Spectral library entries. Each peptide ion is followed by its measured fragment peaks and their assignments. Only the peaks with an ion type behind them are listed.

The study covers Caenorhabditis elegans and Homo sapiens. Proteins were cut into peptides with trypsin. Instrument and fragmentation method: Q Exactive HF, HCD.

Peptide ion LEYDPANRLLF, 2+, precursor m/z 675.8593
(102.06, 15) imm(E)
(120.08, 56) imm(F)
(136.08, 53) imm(Y)
(141.10, 5) int(PA-CO)
(166.09, 11) y1
(169.10, 8) int(PA)
(215.14, 86) a2
(243.13, 62) b2
(251.10, 4) int(YD-CO)
(279.10, 8) int(YD)
(415.75, 14) y7 2+
(439.24, 7) int(PANR)
(552.33, 5) int(PANRL)
(665.41, 10) int(PANRLL)
(733.43, 6) y6
(813.46, 4) y7-NH3
(830.49, 100) y7
(945.52, 10) y8
(959.46, 3) b8
(1108.58, 13) y9
Confidence: 99%

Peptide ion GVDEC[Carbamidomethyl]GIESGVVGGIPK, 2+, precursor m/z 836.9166
(129.10, 40) a2
(130.09, 3) y1-NH3
(133.04, 12) imm(C(cam))
(143.12, 5) int(GI-CO)
(147.11, 13) y1
(157.10, 28) b2
(171.11, 3) int(GI)
(214.12, 3) int(VGG)
(215.10, 2) int(VD)
(217.08, 7) int(ES)
(218.06, 11) int(C[Carbamidomethyl]G)
(226.16, 18) y2-H2O
(243.13, 2) int(IE)
(244.17, 100) y2
(245.08, 32) int(DE)
(272.07, 4) int(EC[Carbamidomethyl]-H2O)
(272.12, 39) b3
(290.08, 6) int(EC[Carbamidomethyl])
(300.16, 3) int(GIE)
(327.20, 3) int(VGGI)
(329.09, 6) int(EC[Carbamidomethyl]G-H2O)
(331.14, 11) int(C[Carbamidomethyl]GI)
(347.10, 5) int(EC[Carbamidomethyl]G)
(357.25, 5) y3
(373.17, 10) a4
(383.16, 4) b4-H2O
(387.10, 3) int(DEC[Carbamidomethyl]-H2O)
(401.17, 11) b4
(405.11, 12) int(DEC[Carbamidomethyl])
(414.27, 7) y4
(460.18, 8) int(EC[Carbamidomethyl]GI)
(462.13, 13) int(DEC[Carbamidomethyl]G)
(471.29, 31) y5
(561.20, 4) b5
(570.36, 20) y6
(600.20, 3) b6-H2O
(618.22, 3) b6
(703.30, 8) a7
(713.29, 4) b7-H2O
(726.46, 15) y8
(731.30, 3) b7
(813.48, 25) y9
(924.51, 5) y10-H2O
(942.53, 47) y10
(1055.61, 9) y11
(1112.63, 32) y12
(1272.67, 17) y13
(1516.72, 4) y15
Confidence: 99%

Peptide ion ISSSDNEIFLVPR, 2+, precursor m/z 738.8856
(102.06, 9) imm(E)
(120.08, 13) imm(F)
(147.08, 7) int(SS-CO)
(157.06, 6) int(SS-H2O)
(158.09, 10) y1-NH3
(169.13, 5) int(VP-CO)
(173.13, 31) a2
(175.07, 7) int(SS)
(175.12, 38) y1
(183.11, 19) b2-H2O
(197.13, 8) int(VP)
(201.12, 30) b2
(215.14, 19) int(EI-CO)
(216.10, 11) int(NE-CO)
(226.08, 7) int(NE-H2O)
(243.13, 5) int(EI)
(244.09, 29) int(NE)
(255.14, 15) y2-NH3
(270.15, 12) b3-H2O
(272.17, 100) y2
(357.18, 8) b4-H2O
(359.12, 9) int(DNE)
(371.24, 41) y3
(377.13, 5) int(SSSD)
(404.14, 5) int(SSDN)
(446.15, 5) int(SDNE)
(484.33, 30) y4
(631.39, 76) y5
(716.27, 5) b7-NH3
(733.30, 7) b7
(744.48, 48) y6
(873.52, 22) y7
(987.56, 31) y8
(1102.59, 20) y9
(1189.63, 22) y10
(1276.66, 34) y11
(1363.68, 35) y12
Confidence: 90%

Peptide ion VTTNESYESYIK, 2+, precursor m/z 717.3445
(102.06, 21) imm(E)
(129.10, 67) y1-H2O
(130.09, 56) y1-NH3
(136.08, 53) imm(Y)
(147.11, 71) y1
(173.13, 100) a2
(183.11, 45) b2-H2O
(201.12, 65) b2
(260.20, 28) y2
(284.16, 20) b3-H2O
(345.14, 14) int(TNE)
(362.13, 13) int(ESY-H2O)
(380.14, 11) int(ESY)
(423.26, 13) y3
(510.30, 38) y4
(639.34, 30) y5
(802.40, 32) y6
(889.43, 64) y7
(1018.47, 37) y8
(1132.51, 29) y9
(1233.56, 37) y10
(1334.61, 11) y11
Confidence: 99%

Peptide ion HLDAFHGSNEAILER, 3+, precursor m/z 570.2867
(120.08, 56) imm(F)
(158.09, 13) y1-NH3
(175.12, 87) y1
(223.16, 68) a2
(251.15, 67) b2
(287.13, 11) y2-NH3
(300.16, 22) int(LDA)
(348.16, 12) b3-H2O
(361.17, 30) b6 2+
(366.18, 10) b3
(389.69, 37) b7 2+
(400.22, 10) y3-NH3
(417.25, 24) y3
(433.20, 11) b8 2+
(437.21, 24) b4
(471.20, 14) int(DAFH)
(490.23, 11) b9 2+
(530.33, 25) y4
(554.74, 20) b10 2+
(556.29, 28) a5
(563.29, 43) y10 2+
(584.28, 67) b5
(590.26, 20) b11 2+
(601.37, 33) y5
(729.85, 17) y13 2+
(730.41, 27) y6
(786.39, 11) y14 2+
(844.45, 21) y7
(931.49, 24) y8
(988.51, 100) y9
(1125.56, 16) y10
Confidence: 99%